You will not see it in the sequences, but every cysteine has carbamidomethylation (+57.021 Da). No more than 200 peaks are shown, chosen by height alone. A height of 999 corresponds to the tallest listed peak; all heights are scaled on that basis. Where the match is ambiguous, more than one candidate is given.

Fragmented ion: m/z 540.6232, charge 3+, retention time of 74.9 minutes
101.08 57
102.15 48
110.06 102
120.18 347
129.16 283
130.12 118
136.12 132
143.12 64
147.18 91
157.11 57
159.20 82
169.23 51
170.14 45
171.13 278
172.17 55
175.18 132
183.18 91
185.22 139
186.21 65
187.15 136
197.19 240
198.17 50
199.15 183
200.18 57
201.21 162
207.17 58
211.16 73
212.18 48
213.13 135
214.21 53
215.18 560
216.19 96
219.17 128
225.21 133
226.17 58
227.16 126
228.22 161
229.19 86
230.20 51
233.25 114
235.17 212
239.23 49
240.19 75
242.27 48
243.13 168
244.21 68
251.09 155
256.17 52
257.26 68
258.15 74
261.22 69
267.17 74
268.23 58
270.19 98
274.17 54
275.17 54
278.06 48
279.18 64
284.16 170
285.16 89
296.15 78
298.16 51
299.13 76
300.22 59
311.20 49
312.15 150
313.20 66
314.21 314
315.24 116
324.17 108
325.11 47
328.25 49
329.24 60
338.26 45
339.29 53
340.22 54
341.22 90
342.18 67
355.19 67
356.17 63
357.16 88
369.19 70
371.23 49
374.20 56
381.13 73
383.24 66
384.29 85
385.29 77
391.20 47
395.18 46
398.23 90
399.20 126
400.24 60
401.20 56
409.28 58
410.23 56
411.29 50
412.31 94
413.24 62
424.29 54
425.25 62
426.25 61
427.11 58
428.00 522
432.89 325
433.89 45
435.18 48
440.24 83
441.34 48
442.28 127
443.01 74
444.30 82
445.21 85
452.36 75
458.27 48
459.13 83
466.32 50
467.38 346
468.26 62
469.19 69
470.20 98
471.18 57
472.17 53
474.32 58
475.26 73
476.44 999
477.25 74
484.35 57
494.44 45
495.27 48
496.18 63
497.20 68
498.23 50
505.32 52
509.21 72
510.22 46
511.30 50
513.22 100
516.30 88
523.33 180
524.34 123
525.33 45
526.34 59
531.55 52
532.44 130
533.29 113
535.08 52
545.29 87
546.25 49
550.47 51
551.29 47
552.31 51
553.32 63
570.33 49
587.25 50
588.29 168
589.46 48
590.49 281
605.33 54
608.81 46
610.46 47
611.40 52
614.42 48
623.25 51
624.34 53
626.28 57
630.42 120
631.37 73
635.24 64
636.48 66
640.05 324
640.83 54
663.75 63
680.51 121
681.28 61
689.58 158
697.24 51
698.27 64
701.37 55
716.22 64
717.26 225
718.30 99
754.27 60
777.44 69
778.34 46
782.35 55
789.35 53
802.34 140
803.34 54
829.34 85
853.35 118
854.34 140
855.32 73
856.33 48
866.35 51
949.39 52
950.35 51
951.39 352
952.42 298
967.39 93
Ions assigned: 110.06: immonium H | 159.20: immonium W | 175.18: y1 | 215.18: a2 | 243.13: b2 | 314.21: a3 | 324.17: b3-H2O | 428.00: y7²⁺ | 467.38: y8-H2O²⁺ | 476.44: y8²⁺ | 545.29: y4 | 590.49: y10²⁺ | 640.05: y11²⁺ | 689.58: y12²⁺ | 717.26: y6 | 718.30: y6 iso1 | 854.34: y7 | 855.32: y7 iso1 | 951.39: y8
Potential peptides:
* EIVVDIPHGDAWLR	0.99
PTMs: none | Calculated monoisotopic mass: 1618.8467 Da | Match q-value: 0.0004 | Residues the ladder does not order: E1-I2, D5-I6, G9-D10, A11-L13

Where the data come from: Source species: Salmonella phage SPN3US. Sample conditions: material: cells; medium: M9CA medium with glucose. Protease: trypsin. The mass spectrometer was Orbitrap Fusion Lumos. Fragment masses are of low resolution, good to about 0.5 m/z.